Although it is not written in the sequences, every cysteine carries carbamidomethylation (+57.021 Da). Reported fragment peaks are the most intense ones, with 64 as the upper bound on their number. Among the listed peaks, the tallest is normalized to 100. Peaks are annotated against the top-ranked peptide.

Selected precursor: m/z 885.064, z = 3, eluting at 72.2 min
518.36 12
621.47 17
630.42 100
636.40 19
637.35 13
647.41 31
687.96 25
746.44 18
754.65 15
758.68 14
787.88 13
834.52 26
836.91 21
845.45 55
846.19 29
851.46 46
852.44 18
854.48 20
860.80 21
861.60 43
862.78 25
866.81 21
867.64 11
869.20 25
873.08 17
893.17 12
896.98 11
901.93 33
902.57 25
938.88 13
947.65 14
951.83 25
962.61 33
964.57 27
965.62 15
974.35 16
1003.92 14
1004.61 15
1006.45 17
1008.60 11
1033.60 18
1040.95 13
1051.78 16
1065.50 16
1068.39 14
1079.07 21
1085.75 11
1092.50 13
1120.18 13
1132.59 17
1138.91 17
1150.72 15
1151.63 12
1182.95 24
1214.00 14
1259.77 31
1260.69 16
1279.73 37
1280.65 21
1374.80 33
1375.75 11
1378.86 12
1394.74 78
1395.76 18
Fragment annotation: y4 518.36, y5 +E 647.41, y6 +V 746.44, y7 +D 861.60, y8 +T 962.61, y9 +A 1033.60, y11 +PE 1259.77, y11^2 630.42, y12 +D 1374.80, y12^2 687.96, y14^2 +SL 787.88, y15^2 +D 845.45, y16^2 +I 901.93, y17^2 +V 951.83, y18^2 +N 1008.60, b7 851.46, b8 +I 964.57, b11 +DSL 1279.73, b12 +D 1394.74, b16^2 896.98, b7 iso1 852.44, y7 iso1 862.78, b8 iso1 965.62, y11 iso1 1260.69, b11 iso1 1280.65, y12 iso1 1375.75, b12 iso1 1395.76
Hits:
- LDMFMNVIDSLDPEATDVEDIDR, very high
Chemical formula: C112H177N27O43S2
Intensity explained: 56%
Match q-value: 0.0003
Observed mass: 2652.170 Da
Stretches of unproven order: L1-M5, S10-L11, P13-E14, D20-R23

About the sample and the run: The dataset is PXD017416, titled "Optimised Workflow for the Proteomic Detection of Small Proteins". Sample source (organism): Bacillus subtilis subsp. subtilis str. 168. Conditions of this sample: strain: 168 trp+; material: cells (intracellular proteins); extract: Arg-C digest; method: LTQ Orbitrap Elite, CID. Fragmentation method: CID. Fragment m/z values are accurate only to about 0.5.